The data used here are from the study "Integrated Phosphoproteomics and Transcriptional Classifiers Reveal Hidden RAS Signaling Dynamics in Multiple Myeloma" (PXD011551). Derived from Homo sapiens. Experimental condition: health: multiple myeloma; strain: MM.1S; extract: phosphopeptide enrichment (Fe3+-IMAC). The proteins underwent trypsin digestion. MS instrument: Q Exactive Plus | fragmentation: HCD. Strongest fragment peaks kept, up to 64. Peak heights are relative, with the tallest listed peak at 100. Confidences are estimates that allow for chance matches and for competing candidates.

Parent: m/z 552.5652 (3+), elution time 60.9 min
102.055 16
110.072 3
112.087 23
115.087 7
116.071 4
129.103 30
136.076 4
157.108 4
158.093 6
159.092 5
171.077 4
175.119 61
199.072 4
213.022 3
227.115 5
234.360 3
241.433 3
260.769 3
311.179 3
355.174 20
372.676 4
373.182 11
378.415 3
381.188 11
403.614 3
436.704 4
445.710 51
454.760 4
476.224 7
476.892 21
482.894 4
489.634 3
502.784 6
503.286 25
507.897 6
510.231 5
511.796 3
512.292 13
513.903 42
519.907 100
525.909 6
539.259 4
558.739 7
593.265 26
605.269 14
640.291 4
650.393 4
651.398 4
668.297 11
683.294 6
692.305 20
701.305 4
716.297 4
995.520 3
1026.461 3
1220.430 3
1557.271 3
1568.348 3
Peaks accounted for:
y1 +R 175.12
y3 +WD 476.22
y4 +E 605.27
y5++ +R 381.19
y6++ +E 445.71
y7++ +E 510.23
b3 +ESR 373.18
y1-H2O 157.11
y1-NH3 158.09
y5-NH3++ 372.68
y6-H2O++ 436.70
y9-H3PO4++ 593.27
b2-H2O 199.07
b3-H2O 355.17
b5-H3PO4 539.26
b6-H3PO4 668.30
b11-H3PO4++ 692.31
a1 102.06
precursor-H3PO4+++ 519.91
Imm-R-NH3 112.09
Imm-W 159.09
Proposed peptide: ESRPS[Phospho]EEREWDR
Probability correct: 99%
Modified residues: phosphorylation on S5 | Chemical formula: C64H99N22O28P | Precursor mass error: +0.1 ppm | Source protein: Eukaryotic translation initiation factor 3 subunit A (EIF3A, Q14152) | Protein's organism: Homo sapiens | Precursor neutral mass: 1654.674 Da | Order not shown by the fragments: E1-R3, P4-S5, W10-D11